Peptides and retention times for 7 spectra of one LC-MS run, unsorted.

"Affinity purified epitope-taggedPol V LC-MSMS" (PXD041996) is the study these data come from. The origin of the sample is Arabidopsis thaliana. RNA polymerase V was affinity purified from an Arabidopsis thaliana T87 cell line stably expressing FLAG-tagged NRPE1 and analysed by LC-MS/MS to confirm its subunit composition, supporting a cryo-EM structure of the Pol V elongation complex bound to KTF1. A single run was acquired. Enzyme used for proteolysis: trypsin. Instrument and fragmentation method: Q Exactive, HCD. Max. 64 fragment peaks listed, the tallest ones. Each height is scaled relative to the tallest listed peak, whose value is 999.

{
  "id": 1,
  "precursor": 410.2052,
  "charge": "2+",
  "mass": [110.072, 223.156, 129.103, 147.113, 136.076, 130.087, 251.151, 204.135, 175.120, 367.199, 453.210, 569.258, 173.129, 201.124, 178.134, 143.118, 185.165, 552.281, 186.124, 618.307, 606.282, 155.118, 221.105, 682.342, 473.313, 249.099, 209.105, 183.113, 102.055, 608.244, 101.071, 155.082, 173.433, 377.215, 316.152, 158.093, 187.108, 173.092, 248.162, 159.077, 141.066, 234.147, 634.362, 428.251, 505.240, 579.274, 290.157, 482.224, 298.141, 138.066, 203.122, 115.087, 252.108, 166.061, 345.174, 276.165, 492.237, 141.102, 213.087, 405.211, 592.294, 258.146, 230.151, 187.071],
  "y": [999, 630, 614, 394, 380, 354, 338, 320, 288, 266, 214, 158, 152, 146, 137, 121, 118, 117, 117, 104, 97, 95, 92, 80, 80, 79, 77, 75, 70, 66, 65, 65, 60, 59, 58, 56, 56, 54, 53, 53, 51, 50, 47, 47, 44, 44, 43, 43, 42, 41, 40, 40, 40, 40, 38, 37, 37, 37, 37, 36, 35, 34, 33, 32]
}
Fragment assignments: 147.113 -> y(1) +K, 204.135 -> y(2) +G, 367.199 -> y(3) +Y, 482.224 -> y(4) +D, 569.258 -> y(5) +S, 682.342 -> y(6) +I, 251.151 -> b(2) +HI, 453.210 -> b(4) +SD, 129.103 -> y(1)-H2O, 130.087 -> y(1)-NH3, 186.124 -> y(2)-H2O, 187.108 -> y(2)-NH3, 223.156 -> a(2), 173.129 -> internal IS-CO, 183.113 -> internal IS-H2O, 201.124 -> internal IS, 298.141 -> internal ISD-H2O, 316.152 -> internal ISD, 110.072 -> H immonium, 136.076 -> Y immonium
Candidate sequences: {"HISDYGK": "99%"}
Eluted at 6.2 min

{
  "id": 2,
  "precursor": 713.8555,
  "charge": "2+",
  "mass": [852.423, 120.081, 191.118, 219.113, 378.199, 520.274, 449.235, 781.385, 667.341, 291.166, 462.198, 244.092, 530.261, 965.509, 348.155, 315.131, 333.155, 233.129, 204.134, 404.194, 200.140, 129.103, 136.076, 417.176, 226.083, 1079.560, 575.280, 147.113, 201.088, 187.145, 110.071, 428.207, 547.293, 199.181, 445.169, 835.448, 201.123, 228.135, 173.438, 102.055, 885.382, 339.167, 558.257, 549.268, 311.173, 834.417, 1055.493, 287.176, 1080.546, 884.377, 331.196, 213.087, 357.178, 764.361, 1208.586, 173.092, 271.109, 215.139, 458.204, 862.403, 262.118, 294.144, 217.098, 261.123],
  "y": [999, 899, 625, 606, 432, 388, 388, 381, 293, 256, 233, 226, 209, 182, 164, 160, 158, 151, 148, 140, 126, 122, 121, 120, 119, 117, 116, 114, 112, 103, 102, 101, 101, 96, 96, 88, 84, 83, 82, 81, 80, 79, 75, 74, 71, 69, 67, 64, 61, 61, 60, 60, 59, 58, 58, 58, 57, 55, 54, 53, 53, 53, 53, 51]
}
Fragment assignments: 147.113 -> y(1) +K, 204.134 -> y(2) +G, 291.166 -> y(3) +S, 378.199 -> y(4) +S, 449.235 -> y(5) +A, 520.274 -> y(6) +A, 667.341 -> y(7) +F, 781.385 -> y(8) +N, 852.423 -> y(9) +A, 965.509 -> y(10) +I, 1208.586 -> y(12) +EN, 219.113 -> b(2) +FA, 348.155 -> b(3) +E, 462.198 -> b(4) +N, 575.280 -> b(5) +I, 129.103 -> y(1)-H2O, 764.361 -> y(8)-NH3, 834.417 -> y(9)-H2O, 445.169 -> b(4)-NH3, 558.257 -> b(5)-NH3, 191.118 -> a(2), 173.092 -> internal AE-CO, 200.140 -> internal NI-CO, 201.088 -> internal AE, 226.083 -> internal EN-H2O, 228.135 -> internal NI, 244.092 -> internal EN, 262.118 -> internal NF, 315.131 -> internal AEN, 333.155 -> internal ANF, 339.167 -> internal ENI-H2O, 357.178 -> internal ENI, 404.194 -> internal ANFA, 102.055 -> E immonium, 120.081 -> F immonium
Candidate sequences: {"FAENIANFAASSGK": "99%"}
Eluted at 24.2 min

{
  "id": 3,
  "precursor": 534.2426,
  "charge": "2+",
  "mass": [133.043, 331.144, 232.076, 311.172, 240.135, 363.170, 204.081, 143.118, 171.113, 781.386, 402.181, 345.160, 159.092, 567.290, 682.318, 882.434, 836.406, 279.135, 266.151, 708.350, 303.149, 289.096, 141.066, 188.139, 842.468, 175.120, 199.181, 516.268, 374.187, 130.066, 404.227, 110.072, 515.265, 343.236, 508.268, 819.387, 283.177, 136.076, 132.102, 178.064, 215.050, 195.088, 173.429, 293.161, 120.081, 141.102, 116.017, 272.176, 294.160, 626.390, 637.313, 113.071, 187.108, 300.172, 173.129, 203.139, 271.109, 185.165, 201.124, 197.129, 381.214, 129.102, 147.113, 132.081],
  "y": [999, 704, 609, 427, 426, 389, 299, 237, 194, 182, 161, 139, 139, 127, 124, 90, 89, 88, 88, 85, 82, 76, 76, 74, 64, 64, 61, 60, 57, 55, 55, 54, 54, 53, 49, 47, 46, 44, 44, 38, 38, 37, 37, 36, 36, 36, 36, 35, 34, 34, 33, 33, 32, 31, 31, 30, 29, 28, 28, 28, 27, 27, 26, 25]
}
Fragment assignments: 175.120 -> y(1) +R, 508.268 -> y(3) +WF, 637.313 -> y(4) +E, 708.350 -> y(5) +A, 836.406 -> y(6) +Q, 232.076 -> b(2) +AC[Carbamidomethyl], 819.387 -> y(6)-NH3, 204.081 -> a(2), 120.081 -> F immonium, 133.043 -> C(cam) immonium, 159.092 -> W immonium
Candidate sequences: {"AC[Carbamidomethyl]QAEWFR": "99%"}
Eluted at 18.2 min

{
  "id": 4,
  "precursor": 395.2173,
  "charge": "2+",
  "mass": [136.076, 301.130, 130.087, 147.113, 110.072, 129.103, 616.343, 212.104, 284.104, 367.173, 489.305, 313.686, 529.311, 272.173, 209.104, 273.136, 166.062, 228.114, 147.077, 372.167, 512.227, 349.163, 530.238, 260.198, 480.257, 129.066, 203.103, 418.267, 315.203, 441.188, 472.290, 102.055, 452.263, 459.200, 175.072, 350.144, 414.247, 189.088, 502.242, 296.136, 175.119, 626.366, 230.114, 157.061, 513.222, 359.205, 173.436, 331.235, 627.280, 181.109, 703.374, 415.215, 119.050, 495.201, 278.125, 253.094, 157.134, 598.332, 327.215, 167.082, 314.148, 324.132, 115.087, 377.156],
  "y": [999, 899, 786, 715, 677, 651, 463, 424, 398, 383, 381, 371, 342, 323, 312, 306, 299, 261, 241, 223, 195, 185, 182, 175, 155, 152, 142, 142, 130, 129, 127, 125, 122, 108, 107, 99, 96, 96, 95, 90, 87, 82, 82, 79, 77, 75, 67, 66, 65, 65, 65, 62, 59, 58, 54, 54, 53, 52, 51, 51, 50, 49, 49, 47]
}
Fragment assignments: 147.113 -> y(1) +K, 260.198 -> y(2) +I, 331.235 -> y(3) +A, 418.267 -> y(4) +S, 489.305 -> y(5) +A, 626.366 -> y(6) +H, 313.686 -> y(6)++, 301.130 -> b(2) +YH, 372.167 -> b(3) +A, 459.200 -> b(4) +S, 530.238 -> b(5) +A, 129.103 -> y(1)-H2O, 130.087 -> y(1)-NH3, 441.188 -> b(4)-H2O, 512.227 -> b(5)-H2O, 273.136 -> a(2), 502.242 -> a(5), 181.109 -> internal HA-CO, 209.104 -> internal HA, 212.104 -> internal ASA-H2O, 230.114 -> internal ASA, 278.125 -> internal HAS-H2O, 296.136 -> internal HAS, 367.173 -> internal HASA, 110.072 -> H immonium, 136.076 -> Y immonium
Candidate sequences: {"YHASAIK": "99%"}
Eluted at 6.8 min

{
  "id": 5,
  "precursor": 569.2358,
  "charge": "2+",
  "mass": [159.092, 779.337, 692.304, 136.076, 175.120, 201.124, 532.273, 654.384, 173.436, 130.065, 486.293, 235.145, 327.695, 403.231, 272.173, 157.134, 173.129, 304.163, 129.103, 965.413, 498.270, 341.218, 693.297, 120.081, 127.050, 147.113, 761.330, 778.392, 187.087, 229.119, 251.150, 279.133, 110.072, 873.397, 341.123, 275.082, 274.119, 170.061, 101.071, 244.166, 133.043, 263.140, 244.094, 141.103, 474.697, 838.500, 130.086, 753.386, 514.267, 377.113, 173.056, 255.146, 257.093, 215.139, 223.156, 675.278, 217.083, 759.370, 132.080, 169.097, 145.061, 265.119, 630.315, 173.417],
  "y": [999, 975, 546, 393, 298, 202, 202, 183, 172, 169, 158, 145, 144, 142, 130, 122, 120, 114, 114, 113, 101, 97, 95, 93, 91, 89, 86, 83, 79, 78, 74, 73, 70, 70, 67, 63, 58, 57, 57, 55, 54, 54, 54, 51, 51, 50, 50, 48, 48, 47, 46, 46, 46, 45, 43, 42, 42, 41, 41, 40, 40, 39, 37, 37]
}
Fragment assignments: 175.120 -> y(1) +R, 304.163 -> y(2) +E, 403.231 -> y(3) +V, 532.273 -> y(4) +E, 692.304 -> y(5) +C[Carbamidomethyl], 779.337 -> y(6) +S, 965.413 -> y(7) +W, 173.056 -> b(2) +GD, 514.267 -> y(4)-H2O, 675.278 -> y(5)-NH3, 761.330 -> y(6)-H2O, 474.697 -> y(7)-NH3++, 341.123 -> b(3)-H2O, 145.061 -> a(2), 201.124 -> internal EV-CO, 229.119 -> internal EV, 274.119 -> internal WS, 377.113 -> internal SC[Carbamidomethyl]E, 133.043 -> C(cam) immonium, 159.092 -> W immonium
Candidate sequences: {"GDWSC[Carbamidomethyl]EVER": "99%"}
Eluted at 14.3 min

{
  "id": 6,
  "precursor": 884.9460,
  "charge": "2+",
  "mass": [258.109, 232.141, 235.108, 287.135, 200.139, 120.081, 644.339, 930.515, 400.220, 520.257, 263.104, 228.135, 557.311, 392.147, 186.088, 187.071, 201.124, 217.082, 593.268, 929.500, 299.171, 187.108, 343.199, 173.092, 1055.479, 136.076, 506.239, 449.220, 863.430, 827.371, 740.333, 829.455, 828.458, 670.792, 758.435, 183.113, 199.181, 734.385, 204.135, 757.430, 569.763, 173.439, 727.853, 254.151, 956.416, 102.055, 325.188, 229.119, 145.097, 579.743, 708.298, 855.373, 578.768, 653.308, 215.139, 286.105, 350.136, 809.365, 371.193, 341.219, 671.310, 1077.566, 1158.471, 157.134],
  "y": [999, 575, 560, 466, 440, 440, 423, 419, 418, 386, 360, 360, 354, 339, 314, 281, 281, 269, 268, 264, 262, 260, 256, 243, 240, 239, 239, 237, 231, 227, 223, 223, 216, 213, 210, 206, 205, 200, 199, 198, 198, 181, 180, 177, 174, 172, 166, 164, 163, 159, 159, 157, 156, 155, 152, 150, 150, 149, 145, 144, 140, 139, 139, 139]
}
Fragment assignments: 204.135 -> y(2) +GK, 449.220 -> y(4) +NM, 520.257 -> y(5) +A, 734.385 -> y(7) +TI, 863.430 -> y(8) +E, 1077.566 -> y(10) +TL, 187.071 -> b(2) +AD, 258.109 -> b(3) +A, 371.193 -> b(4) +I, 187.108 -> y(2)-NH3, 343.199 -> a(4), 299.171 -> internal IAN, 400.220 -> internal TIAN, 102.055 -> E immonium, 136.076 -> Y immonium
Candidate sequences: {"ADAIYSATLETIANMGK": "99%"}
Eluted at 36.0 min

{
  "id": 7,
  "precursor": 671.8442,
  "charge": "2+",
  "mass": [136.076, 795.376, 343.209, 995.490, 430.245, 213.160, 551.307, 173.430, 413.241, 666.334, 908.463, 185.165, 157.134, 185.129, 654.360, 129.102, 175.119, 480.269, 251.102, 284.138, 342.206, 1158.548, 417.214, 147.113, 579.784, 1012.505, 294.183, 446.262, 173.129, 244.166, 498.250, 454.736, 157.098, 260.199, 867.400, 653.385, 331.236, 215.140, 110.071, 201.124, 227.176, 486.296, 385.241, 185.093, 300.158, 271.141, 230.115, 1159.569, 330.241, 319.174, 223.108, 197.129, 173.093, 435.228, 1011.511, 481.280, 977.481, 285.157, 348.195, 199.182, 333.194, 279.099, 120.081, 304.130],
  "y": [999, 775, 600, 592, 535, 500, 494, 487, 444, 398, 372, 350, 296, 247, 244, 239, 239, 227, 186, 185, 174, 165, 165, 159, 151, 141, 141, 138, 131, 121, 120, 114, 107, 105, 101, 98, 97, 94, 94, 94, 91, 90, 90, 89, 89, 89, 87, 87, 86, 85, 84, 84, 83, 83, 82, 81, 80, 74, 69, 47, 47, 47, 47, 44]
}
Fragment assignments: 175.119 -> y(1) +R, 343.209 -> y(3) +PA, 480.269 -> y(4) +H, 551.307 -> y(5) +A, 666.334 -> y(6) +D, 795.376 -> y(7) +E, 908.463 -> y(8) +I, 454.736 -> y(8)++, 995.490 -> y(9) +S, 498.250 -> y(9)++, 1158.548 -> y(10) +Y, 579.784 -> y(10)++, 185.129 -> b(2) +LA, 348.195 -> b(3) +Y, 435.228 -> b(4) +S, 977.481 -> y(9)-H2O, 417.214 -> b(4)-H2O, 157.134 -> a(2), 173.129 -> internal SI-CO, 201.124 -> internal SI, 223.108 -> internal YS-CO, 251.102 -> internal YS, 110.071 -> H immonium, 136.076 -> Y immonium
Candidate sequences: {"LAYSIEDAHPAR": "99%"}
Eluted at 14.7 min